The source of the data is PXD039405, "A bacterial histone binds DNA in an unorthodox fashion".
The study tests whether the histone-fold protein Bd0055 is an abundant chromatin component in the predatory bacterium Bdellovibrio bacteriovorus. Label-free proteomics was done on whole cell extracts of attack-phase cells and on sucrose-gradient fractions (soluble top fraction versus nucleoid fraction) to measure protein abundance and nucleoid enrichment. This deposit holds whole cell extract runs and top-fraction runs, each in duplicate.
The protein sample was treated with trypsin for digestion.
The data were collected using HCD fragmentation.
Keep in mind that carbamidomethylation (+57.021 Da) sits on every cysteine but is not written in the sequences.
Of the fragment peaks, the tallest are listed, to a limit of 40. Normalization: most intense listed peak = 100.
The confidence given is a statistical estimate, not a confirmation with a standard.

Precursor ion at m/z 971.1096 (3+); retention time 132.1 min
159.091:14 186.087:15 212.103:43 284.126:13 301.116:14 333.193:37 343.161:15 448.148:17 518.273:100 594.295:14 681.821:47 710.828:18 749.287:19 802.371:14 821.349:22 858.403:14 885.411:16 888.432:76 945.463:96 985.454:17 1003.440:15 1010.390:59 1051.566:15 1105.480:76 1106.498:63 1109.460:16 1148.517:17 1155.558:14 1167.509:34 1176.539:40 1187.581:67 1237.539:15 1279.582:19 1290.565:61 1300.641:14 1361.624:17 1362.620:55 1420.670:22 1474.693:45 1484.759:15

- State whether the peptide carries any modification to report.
  Yes. The peptide carries the following: oxidation on M4.

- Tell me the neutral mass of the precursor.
  Mass (neutral) 2910.307 Da, computed as (m/z − 1.00728) × 3.

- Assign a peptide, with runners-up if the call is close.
  DGQM[+15.9949]ATFNEVGATVLANACGPCIGQWK
Conf.: 0.99

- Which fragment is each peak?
  159.09: immonium W, 186.09: int. GQ, 301.12: b3, 333.19: y2, 343.16: int. NEV, 448.15: b4, 518.27: y4, 749.29: b7-H2O, 888.43: y7, 945.46: y8, 1010.39: b9, 1105.48: y9, 1109.46: b10, 1176.54: y10, 1237.54: b12, 1290.57: y11, 1361.62: y12, 1474.69: y13

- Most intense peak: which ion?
  The annotation at m/z 518.273 is y4, which stands for the last 4 residues (GQWK), charge 1+.